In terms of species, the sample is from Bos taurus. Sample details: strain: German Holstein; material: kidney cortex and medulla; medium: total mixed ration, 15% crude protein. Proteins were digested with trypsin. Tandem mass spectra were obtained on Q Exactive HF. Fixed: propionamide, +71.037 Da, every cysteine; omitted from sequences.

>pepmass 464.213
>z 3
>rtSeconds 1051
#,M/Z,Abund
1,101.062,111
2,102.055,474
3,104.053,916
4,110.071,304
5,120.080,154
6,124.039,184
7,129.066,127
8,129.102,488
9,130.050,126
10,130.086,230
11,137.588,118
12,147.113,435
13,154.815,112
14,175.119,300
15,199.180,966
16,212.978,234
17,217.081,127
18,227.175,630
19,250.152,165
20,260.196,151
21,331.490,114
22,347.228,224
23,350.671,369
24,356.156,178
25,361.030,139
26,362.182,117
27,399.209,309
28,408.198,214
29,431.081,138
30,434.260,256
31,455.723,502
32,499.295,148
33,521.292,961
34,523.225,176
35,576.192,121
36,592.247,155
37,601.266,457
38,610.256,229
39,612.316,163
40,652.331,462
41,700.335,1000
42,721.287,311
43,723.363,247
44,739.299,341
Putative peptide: AGAHADSEMSSSLK
Estimated probability: 99%
Close rivals: none
PTMs: none; Theoretical neutral mass: 1389.6194 Da; Matched intensity: 48%; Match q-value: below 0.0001; From protein: Solute carrier family 23 member 1 (SLC23A1, A0AAA9TVF2); Organism: Bos taurus; Order not fixed by the main ion series: A1-G2, A3-A5
Identified fragments:
147.113 → y1
260.196 → y2
347.228 → y3
434.260 → y4
521.292 → y5
652.331 → y6
129.066 → b2
408.198 → b5
523.225 → b6
610.256 → b7
739.299 → b8
129.102 → y1-H2O
130.086 → y1-NH3
592.247 → b7-H2O
721.287 → b8-H2O
217.081 → int(SE)
102.055 → Imm-E
104.053 → Imm-M
110.071 → Imm-H